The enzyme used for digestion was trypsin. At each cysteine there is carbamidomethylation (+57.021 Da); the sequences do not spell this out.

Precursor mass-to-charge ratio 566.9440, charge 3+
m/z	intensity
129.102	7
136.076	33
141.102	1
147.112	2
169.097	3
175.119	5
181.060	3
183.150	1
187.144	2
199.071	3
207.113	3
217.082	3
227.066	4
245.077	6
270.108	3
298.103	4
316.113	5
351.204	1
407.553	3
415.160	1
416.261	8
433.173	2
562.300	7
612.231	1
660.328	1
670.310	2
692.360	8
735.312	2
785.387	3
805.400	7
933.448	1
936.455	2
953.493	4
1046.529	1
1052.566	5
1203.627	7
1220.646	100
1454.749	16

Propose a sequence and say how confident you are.
EDAYPAVHREDQIR (prob. 99%)

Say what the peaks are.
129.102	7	unknown
136.076	33	imm Y
141.102	1	internal-PA-CO
147.112	2	unknown
169.097	3	internal-PA
175.119	5	y1
181.060	3	unknown
183.150	1	unknown
187.144	2	unknown
199.071	3	unknown
207.113	3	unknown
217.082	3	a2
227.066	4	b2-H2O
245.077	6	b2
270.108	3	unknown
298.103	4	b3-H2O
316.113	5	b3
351.204	1	unknown
407.553	3	unknown
415.160	1	unknown
416.261	8	y3
433.173	2	unknown
562.300	7	y9++
612.231	1	unknown
660.328	1	y5
670.310	2	unknown
692.360	8	y11++
735.312	2	unknown
785.387	3	y13++
805.400	7	unknown
933.448	1	unknown
936.455	2	y7-NH3
953.493	4	y7
1046.529	1	unknown
1052.566	5	y8
1203.627	7	y10-NH3
1220.646	100	y10
1454.749	16	y12

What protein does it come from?
Hypercellular protein HypA (SMACR_06618, A0A8S8ZIF0), residues 729 to 742.